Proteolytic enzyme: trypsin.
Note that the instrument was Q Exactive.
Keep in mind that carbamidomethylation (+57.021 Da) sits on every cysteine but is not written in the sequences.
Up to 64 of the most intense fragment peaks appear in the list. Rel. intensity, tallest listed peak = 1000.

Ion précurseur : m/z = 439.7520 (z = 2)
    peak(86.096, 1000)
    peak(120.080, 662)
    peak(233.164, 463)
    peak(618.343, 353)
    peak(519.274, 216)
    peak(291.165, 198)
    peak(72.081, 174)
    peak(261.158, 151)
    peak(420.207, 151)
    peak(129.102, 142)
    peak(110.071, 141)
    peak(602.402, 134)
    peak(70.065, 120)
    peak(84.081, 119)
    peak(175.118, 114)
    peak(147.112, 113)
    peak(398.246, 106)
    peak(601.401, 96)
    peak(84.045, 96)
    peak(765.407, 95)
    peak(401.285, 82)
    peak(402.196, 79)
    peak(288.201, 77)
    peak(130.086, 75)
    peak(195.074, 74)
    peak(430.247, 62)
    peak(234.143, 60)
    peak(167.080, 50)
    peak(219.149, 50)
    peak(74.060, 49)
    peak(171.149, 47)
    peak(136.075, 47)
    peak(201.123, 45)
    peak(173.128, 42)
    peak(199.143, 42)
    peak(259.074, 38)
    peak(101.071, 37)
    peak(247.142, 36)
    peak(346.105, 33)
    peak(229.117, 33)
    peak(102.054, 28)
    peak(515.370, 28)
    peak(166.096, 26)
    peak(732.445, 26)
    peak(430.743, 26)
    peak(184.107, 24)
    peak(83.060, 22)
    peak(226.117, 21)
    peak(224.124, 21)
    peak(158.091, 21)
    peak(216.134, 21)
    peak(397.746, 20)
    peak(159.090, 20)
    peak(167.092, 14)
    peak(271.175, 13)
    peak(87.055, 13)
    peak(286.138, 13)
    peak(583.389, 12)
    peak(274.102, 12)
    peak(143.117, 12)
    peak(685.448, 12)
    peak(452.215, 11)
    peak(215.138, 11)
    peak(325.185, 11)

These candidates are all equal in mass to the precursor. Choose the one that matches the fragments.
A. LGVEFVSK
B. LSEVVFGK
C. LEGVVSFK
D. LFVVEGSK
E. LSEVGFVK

D. b and y ions matched: 3 for A, 3 for B, 2 for C, 8 for D and 3 for E.

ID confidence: 99%
Marked peaks:
86.096: immonium L/I
120.080: immonium F
233.164: a2
618.343: y6
519.274: y5
291.165: y3
72.081: immonium V
261.158: b2
420.207: y4
129.102: y1-H2O
84.081: immonium K-NH3
147.112: y1
84.045: immonium E-H2O
765.407: y7
402.196: y4-H2O
130.086: y1-NH3
234.143: y2
219.149: internal FV-CO
171.149: internal VV-CO
201.123: internal VE-CO
199.143: internal VV
247.142: internal FV
229.117: internal VE
102.054: immonium E
430.743: precursor-H2O++
216.134: y2-H2O
286.138: internal VEG
274.102: internal EGS